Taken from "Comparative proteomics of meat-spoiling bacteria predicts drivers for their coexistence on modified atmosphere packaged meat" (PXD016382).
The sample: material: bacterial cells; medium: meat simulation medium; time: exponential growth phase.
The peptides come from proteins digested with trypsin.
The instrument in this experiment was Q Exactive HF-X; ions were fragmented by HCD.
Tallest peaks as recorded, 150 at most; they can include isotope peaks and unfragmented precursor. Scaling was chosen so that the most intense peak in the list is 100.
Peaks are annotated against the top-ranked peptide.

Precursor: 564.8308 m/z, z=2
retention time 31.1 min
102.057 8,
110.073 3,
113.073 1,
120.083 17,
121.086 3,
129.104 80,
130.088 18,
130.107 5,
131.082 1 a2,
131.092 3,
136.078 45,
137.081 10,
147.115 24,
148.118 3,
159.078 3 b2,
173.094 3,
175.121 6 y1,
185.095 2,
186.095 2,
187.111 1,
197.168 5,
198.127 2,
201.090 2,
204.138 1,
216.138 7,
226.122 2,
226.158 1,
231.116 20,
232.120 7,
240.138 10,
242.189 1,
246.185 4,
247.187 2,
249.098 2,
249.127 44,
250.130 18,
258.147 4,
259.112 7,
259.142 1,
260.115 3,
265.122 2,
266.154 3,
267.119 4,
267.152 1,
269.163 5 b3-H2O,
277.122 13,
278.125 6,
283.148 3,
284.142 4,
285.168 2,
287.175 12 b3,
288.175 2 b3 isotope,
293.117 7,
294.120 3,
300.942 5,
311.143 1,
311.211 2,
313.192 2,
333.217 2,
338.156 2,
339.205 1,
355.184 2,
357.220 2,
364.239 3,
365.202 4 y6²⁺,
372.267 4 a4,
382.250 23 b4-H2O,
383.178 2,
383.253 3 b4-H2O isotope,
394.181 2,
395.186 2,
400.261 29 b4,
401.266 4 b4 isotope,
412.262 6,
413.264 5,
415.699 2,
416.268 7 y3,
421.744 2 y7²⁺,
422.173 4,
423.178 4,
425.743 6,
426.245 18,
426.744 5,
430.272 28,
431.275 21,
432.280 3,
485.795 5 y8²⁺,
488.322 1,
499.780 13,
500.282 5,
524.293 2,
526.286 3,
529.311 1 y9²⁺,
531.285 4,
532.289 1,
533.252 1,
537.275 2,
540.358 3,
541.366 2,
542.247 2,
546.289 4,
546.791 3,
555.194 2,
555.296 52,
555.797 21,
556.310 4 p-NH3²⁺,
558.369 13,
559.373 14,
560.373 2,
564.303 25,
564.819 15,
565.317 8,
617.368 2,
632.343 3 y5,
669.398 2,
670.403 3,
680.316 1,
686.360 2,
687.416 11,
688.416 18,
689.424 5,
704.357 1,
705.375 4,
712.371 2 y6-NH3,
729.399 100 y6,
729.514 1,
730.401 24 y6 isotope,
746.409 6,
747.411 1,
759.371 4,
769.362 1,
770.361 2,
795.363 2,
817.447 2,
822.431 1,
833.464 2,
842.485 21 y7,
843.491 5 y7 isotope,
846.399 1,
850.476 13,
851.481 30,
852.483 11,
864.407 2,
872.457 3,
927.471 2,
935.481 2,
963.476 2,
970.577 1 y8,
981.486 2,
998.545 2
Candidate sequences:
1. ASKLPTDQIR	0.99
Precursor error: +15.2 ppm; Matched intensity: 23%; Cleavages seen: 7 of 9; Protein match: Carbamoyl phosphate synthase small chain (pyrAA, A0A1D2JX70); Residues: 147-156; Species: Brochothrix thermosphacta; Precursor neutral mass: 1127.647 Da
Likely co-fragmented peptide: EFYEKPSVK [z=2] - y1 (147.115); y2 (246.185); b2 (277.122); y3 (333.217); y4 (430.272); y5 (558.369); y6 (687.416); y7 (850.476)